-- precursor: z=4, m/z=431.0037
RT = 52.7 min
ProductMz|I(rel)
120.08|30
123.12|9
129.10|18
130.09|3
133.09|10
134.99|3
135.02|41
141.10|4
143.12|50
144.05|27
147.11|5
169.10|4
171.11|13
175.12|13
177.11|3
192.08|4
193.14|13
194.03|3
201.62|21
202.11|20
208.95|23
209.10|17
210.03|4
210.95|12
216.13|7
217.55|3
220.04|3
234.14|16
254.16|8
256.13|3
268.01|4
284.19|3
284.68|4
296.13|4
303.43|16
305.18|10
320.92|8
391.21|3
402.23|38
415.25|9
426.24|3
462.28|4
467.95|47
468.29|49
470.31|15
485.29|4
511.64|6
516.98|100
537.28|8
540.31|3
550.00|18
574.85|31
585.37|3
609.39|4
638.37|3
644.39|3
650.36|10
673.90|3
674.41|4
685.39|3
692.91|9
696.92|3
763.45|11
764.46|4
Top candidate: AHSIQIIKVESIPASK - 0.99
Modifications: none
Formula: C77H133N21O23
Matched intensity: 20%
Assignments: 147.11 = y1 +K, 234.14 = y2 +S, 305.18 = y3 +A, 402.23 = y4 +P, 201.62 = y4^2, 209.10 = b2 +AH, 296.13 = b3 +S, 537.28 = b5 +IQ, 650.36 = b6 +I, 763.45 = b7 +I, 129.10 = y1-H2O, 130.09 = y1-NH3, 216.13 = y2-H2O, 391.21 = b4-H2O

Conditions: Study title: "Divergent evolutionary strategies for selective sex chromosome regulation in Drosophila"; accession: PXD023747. In terms of species, the sample is from Drosophila virilis. Conditions of this sample: treatment: FLAG pull-down of MSL2vir-FLAG; extract: anti-FLAG affinity purification, on-bead tryptic digest. Proteolysis: trypsin. The peptide ions were fragmented by HCD; the mass spectrometer was Q Exactive HF.